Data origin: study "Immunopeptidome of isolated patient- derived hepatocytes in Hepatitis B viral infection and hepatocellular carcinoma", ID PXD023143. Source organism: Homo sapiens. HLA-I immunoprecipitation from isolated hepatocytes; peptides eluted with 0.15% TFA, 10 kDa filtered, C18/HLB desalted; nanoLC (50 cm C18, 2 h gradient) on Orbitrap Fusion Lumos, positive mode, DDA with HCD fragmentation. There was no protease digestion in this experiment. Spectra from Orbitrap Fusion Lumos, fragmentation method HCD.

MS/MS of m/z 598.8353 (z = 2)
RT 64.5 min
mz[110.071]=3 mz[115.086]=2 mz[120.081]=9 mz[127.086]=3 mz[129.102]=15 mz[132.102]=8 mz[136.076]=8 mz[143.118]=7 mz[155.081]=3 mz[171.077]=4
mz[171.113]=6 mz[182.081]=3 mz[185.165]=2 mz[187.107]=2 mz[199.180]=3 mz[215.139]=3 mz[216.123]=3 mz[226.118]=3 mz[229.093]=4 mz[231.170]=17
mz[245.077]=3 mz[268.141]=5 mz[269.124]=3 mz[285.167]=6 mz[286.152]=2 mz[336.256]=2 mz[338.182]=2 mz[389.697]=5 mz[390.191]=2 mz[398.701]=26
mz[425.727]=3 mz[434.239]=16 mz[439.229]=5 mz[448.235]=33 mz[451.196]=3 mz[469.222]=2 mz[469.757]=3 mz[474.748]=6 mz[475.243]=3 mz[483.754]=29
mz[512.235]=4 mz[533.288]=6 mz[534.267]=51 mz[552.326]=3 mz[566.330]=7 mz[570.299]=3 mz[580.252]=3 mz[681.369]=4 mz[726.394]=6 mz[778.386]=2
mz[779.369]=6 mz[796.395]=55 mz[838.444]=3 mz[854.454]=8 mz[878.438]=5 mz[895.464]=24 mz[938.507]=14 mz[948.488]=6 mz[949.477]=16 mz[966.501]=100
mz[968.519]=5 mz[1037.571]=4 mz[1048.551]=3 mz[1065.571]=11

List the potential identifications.
QRPGIEDVAVL, 99%

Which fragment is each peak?
internal-PG-CO (127.09), y1 (132.10), internal-GI-CO (143.12), internal-PG (155.08), internal-GI (171.11), y2 (231.17), internal-ED (245.08), b2-NH3 (268.14), b2 (285.17), b7-H2O 2+ (389.70), b7-NH3 2+ (390.19), b7 2+ (398.70), b8-H2O 2+ (439.23), b8 2+ (448.24), b9-H2O 2+ (474.75), b9-NH3 2+ (475.24), b9 2+ (483.75), internal-PGIED (512.24), b10 2+ (533.29), b5 (552.33), b6 (681.37), b7-H2O (778.39), b7-NH3 (779.37), b7 (796.40), b8-NH3 (878.44), b8 (895.46), a9 (938.51), b9-H2O (948.49), b9-NH3 (949.48), b9 (966.50), a10 (1037.57), b10-NH3 (1048.55), b10 (1065.57)

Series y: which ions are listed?
y1 and y2.

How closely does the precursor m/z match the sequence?
The mass error is 0.0 ppm, as the calculated m/z is 598.8353.